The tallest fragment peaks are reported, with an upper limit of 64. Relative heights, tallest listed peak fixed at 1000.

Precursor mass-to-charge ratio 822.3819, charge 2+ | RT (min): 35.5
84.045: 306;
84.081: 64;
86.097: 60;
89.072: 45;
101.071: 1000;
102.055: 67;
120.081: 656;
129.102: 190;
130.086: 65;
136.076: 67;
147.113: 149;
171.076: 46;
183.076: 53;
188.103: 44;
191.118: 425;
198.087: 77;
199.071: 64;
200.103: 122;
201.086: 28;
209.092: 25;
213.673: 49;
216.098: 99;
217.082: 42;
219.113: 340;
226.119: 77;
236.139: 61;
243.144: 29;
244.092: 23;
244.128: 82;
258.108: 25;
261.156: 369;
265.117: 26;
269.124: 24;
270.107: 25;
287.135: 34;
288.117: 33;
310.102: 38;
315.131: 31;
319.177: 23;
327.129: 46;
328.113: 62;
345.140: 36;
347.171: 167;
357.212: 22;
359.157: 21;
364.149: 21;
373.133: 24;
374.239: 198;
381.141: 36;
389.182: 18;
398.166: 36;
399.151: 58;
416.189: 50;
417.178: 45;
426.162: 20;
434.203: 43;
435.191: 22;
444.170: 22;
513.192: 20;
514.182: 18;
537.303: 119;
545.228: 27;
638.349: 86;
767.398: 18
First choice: FAQSEADQETYLNK
Conf.: 99%
Modified residues: none | Elemental formula: C71H106N18O27 | Calculated monoisotopic mass: 1642.7475 Da | Explained intensity: 89% | Bond coverage: 9 of 13 | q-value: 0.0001 | Protein match: Methyl-accepting chemotaxis protein (FTRO_0060570, A0A3F3H0D2) | Location: 121-134 | Species: Fructobacillus tropaeoli | Order not fixed by the main ion series: F1-A2, E5-Q8
Matched peaks: 101.071 [imm. Q], 120.081 [imm. F], 191.118 [a2], 261.156 [y2], 219.113 [b2], 84.045 [imm. E-H2O], 374.239 [y3], 129.102 [y1-H2O], 347.171 [b3], 147.113 [y1], 200.103 [internal AQ], 537.303 [y4], 216.098 [internal QS], 638.349 [y5], 244.128 [y2-NH3], 198.087 [internal QS-H2O], 102.055 [imm. E], 136.076 [imm. Y], 130.086 [y1-NH3], 199.071 [internal SE-H2O], 84.081 [imm. K-NH3], 86.097 [imm. L/I], 183.076 [internal EA-H2O], 416.189 [b4-H2O], 327.129 [internal QSE-H2O], 417.178 [b4-NH3], 188.103 [internal QS-CO], 434.203 [b4], 217.082 [internal SE], 345.140 [internal QSE], 287.135 [internal AQS], 288.117 [internal SEA], 315.131 [internal ADQ], 243.144 [y2-H2O], 201.086 [internal EA], 265.117 [internal TY], 270.107 [internal SEA-H2O], 258.108 [internal QE], 269.124 [internal AQS-H2O], 373.133 [internal DQE], 244.092 [internal DQ], 319.177 [a3], 444.170 [internal EADQ], 357.212 [y3-NH3], 359.157 [internal QET], 767.398 [y6]

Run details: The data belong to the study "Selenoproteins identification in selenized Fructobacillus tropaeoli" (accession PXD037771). Organism(s): Fructobacillus tropaeoli. The sample: strain: CRL 2034; material: cell-free extract; medium: MRSf; time: 24 h growth; extract: size-exclusion chromatography selenium peak fraction, trypsin digest. The digesting enzyme was trypsin. Acquisition details: instrument Q Exactive HF, fragmentation HCD.